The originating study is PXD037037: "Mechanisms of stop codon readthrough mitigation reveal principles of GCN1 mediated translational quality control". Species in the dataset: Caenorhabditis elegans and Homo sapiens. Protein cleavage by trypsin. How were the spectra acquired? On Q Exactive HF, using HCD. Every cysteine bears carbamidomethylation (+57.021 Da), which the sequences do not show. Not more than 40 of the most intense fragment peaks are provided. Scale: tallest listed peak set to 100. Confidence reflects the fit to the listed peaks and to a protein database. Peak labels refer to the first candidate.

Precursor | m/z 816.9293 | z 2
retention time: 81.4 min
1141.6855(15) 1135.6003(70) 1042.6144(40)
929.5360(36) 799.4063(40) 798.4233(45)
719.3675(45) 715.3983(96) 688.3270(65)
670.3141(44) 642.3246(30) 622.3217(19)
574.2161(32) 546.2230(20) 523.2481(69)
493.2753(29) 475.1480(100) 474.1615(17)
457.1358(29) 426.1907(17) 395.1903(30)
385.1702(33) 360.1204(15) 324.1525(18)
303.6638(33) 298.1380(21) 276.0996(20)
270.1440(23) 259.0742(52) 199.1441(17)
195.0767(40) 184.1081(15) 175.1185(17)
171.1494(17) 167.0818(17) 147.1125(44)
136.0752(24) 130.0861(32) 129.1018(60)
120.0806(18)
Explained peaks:
y1	147.1125
y7	715.3983
y9	929.5360
y10	1042.6144
y11	1141.6855
b2	276.0996
y1-H2O	129.1018
y1-NH3	130.0861
y8-H2O	798.4233
b2-NH3	259.0742
b3-NH3	360.1204
b4-H2O	474.1615
b4-NH3	475.1480
b5-NH3	574.2161
b7-H2O	799.4063
internal TPA	270.1440
internal PATD	385.1702
Best candidate: QM[Oxidation]TDVLLTPATDALK
Est. probability: 0.90
Other candidates: none found
PTMs: oxidation on M2; Monoisotopic mass: 1631.8440 Da; Precursor mass error: +0.0 ppm; Intensity explained: 50%; Bonds covered: 6 of 14; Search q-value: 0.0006; Protein: Nuclear pore complex protein Nup93 (NUP93, Q8N1F7); Location: 229-243; Taxon: Homo sapiens; Observed mass: 1631.844 Da; Order not fixed by the main ion series: Q1-M2, T3-D4, L7-T8, P9-L14